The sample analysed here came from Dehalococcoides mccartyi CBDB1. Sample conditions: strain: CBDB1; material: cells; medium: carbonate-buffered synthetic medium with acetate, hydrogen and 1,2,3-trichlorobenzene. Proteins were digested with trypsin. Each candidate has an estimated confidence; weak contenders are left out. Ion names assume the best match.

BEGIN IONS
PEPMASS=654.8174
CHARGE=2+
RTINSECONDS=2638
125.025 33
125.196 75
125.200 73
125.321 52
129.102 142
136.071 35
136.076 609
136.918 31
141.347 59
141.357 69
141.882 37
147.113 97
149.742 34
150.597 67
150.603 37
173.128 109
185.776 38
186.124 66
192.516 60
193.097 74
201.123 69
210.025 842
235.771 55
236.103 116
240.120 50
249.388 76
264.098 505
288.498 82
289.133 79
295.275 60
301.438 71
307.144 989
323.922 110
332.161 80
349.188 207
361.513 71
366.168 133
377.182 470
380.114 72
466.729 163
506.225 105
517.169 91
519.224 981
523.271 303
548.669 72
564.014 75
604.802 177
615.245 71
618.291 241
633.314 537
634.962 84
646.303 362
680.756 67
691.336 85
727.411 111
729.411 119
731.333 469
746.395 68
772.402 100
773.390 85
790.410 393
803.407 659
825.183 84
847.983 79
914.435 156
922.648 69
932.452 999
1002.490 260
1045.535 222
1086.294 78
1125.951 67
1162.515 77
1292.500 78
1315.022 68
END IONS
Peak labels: 147.11 -> y1 +K; 307.14 -> y2 +C(+57.02); 519.22 -> y4 +PD; 618.29 -> y5 +V; 803.41 -> y7 +GK; 932.45 -> y8 +E; 466.73 -> y8^2; 1045.54 -> y9 +I; 523.27 -> y9^2; 604.80 -> y10^2 +Y; 264.10 -> b2 +(+43.01)-GY; 377.18 -> b3 +I; 506.23 -> b4 +E; 691.34 -> b6 +GK; 790.41 -> b7 +V; 1002.49 -> b9 +PD; 1162.52 -> b10 +C(+57.02); 129.10 -> y1-H2O; 289.13 -> y2-H2O; 914.44 -> y8-H2O; 772.40 -> b7-H2O; 773.39 -> b7-NH3; 236.10 -> a2; 349.19 -> a3; 646.30 -> prec-NH3^2; 186.12 -> int(GK); 136.08 -> Imm-Y
Proposed peptide: (+43.01)-GYIEGKVPDC(+57.02)K - more likely than not, 80%; other - less likely, 20%
Precursor neutral mass: 1307.620 Da